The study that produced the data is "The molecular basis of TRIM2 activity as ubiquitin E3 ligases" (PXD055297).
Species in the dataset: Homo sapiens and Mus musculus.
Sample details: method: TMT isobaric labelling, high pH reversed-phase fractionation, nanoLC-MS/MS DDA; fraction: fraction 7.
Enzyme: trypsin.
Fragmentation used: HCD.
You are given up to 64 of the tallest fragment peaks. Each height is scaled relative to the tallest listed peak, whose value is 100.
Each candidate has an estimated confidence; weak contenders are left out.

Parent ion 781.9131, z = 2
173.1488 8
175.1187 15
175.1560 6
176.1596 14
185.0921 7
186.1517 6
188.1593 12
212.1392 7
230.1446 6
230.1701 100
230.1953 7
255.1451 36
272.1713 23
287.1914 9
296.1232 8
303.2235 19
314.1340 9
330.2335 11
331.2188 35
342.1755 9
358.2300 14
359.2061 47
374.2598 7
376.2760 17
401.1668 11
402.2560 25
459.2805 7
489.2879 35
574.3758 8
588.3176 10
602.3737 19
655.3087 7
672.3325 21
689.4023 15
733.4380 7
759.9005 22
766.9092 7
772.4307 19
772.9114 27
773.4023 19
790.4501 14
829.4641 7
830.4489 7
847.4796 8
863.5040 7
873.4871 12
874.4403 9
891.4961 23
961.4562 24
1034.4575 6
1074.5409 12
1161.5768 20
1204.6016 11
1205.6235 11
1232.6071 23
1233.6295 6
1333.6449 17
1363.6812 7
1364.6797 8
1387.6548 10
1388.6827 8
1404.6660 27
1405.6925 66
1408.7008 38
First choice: [+229.1629]-TASLSTTPSESPR (99%)
Formula: C62[13C]4H112N17[15N]O25 | Monoisotopic mass: 1561.8151 Da | Mass error: -2.2 ppm | Matched intensity: 61% | Bonds covered: 10 of 12 | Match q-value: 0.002 | Measured neutral mass: 1561.812 Da | Specificity: one end was not made by the enzyme
Assignments:
173.1488 8 ?
175.1187 15 y1
175.1560 6 ?
176.1596 14 ?
185.0921 7 internal-PS
186.1517 6 ?
188.1593 12 ?
212.1392 7 ?
230.1446 6 ?
230.1701 100 whole tag
230.1953 7 ?
255.1451 36 y2-17
272.1713 23 y2
287.1914 9 ?
296.1232 8 internal-PSE-18
303.2235 19 a1
314.1340 9 internal-PSE
330.2335 11 ?
331.2188 35 b1
342.1755 9 y3-17
358.2300 14 ?
359.2061 47 y3
374.2598 7 a2
376.2760 17 ?
401.1668 11 internal-PSES
402.2560 25 b2
459.2805 7 ?
489.2879 35 b3
574.3758 8 a4
588.3176 10 ?
602.3737 19 b4
655.3087 7 y6-17
672.3325 21 y6
689.4023 15 b5
733.4380 7 ?
759.9005 22 ?
766.9092 7 ?
772.4307 19 b6-18
772.9114 27 precursor-18^2+
773.4023 19 precursor-17^2+
790.4501 14 b6
829.4641 7 ?
830.4489 7 ?
847.4796 8 ?
863.5040 7 a7
873.4871 12 b7-18
874.4403 9 ?
891.4961 23 b7
961.4562 24 y9
1034.4575 6 ?
1074.5409 12 y10
1161.5768 20 y11
1204.6016 11 ?
1205.6235 11 ?
1232.6071 23 y12
1233.6295 6 ?
1333.6449 17 ?
1363.6812 7 ?
1364.6797 8 ?
1387.6548 10 ?
1388.6827 8 ?
1404.6660 27 ?
1405.6925 66 ?
1408.7008 38 ?